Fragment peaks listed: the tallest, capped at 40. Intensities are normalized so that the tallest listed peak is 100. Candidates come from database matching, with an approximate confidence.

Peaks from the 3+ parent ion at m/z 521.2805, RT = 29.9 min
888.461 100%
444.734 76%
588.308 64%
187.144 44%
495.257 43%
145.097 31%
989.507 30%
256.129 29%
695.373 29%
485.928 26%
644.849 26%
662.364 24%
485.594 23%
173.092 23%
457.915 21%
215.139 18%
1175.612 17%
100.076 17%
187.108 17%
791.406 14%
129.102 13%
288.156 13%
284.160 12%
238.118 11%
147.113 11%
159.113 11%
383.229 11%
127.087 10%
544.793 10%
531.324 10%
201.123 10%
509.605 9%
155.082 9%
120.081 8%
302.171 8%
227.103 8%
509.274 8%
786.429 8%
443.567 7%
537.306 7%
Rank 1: ATTLSVTPEMERVK 99%
PTMs: none
Chemical formula: C66H116N18O23S
Calculated monoisotopic mass: 1560.8181 Da
Explained intensity: 81%
Bond coverage: 10 of 13
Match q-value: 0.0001
Ion assignments: [(129.102, "y1-H2O"), (145.097, "a2"), (147.113, "y1"), (155.082, "b2-H2O"), (159.113, "int(SV-CO)"), (173.092, "b2"), (187.108, "int(SV)"), (187.144, "int(TL-CO)"), (201.123, "int(LS)"), (215.139, "int(TL)"), (227.103, "int(PE)"), (256.129, "b3-H2O"), (284.160, "int(TLS-H2O)"), (288.156, "int(SVT)"), (302.171, "int(TLS)"), (444.734, "y7++"), (495.257, "y8++"), (531.324, "y4"), (544.793, "y9++"), (588.308, "y10++"), (644.849, "y11++"), (662.364, "y5"), (695.373, "y12++"), (791.406, "y6"), (888.461, "y7"), (989.507, "y8"), (1175.612, "y10")]

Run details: Note that the data were acquired on Orbitrap Fusion ETD with HCD fragmentation. Sample: chemically synthesised peptides.